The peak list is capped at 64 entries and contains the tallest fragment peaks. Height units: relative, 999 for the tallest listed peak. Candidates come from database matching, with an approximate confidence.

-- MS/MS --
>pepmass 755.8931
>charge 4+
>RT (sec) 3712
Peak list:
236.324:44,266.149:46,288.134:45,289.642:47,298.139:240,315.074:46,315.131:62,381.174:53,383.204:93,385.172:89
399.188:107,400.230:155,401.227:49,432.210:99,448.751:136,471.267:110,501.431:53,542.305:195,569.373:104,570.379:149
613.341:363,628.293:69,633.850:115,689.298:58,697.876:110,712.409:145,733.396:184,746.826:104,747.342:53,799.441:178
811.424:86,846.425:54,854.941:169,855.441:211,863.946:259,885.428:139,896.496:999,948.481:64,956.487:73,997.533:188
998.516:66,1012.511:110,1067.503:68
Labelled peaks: 400.230: y3; 471.267: y4; 542.305: y5; 613.341: y6; 712.409: y7; 799.441: y8; 896.496: y9; 448.751: y9++; 997.533: y10; 633.850: b11++; 697.876: b13++; 733.396: b14++; 863.946: b17++; 1012.511: b20++; 383.204: y3-NH3; 811.424: b16-H2O++; 854.941: b17-H2O++; 298.139: int. PAE; 385.172: int. SPAE; 399.188: int. PAET; 855.441: b17-H2O++ iso1
Best candidate: KQQQQRPATTVAGASSSPAETPSVAAAPQR
P(correct): 0.90
Mods: none
Formula: C125H210N42O45
Calculated monoisotopic mass: 3019.5435 Da
Precursor error: -0.1 ppm
Share of listed intensity explained: 73%
Precursor neutral mass: 3019.543 Da
Residues the ladder does not order: K1-V11, A12-G13, P18-E20, P28-R30

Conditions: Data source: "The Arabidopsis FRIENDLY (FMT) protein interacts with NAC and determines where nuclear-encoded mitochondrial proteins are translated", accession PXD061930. The sample originates from Arabidopsis thaliana. Sample details: material: seedlings; time: 8 days growth, 6 h biotin labelling; medium: liquid medium; extract: streptavidin-purified biotinylated proteins, on-bead trypsin digest. Proteolytic enzyme: trypsin. Measured on Q Exactive Plus.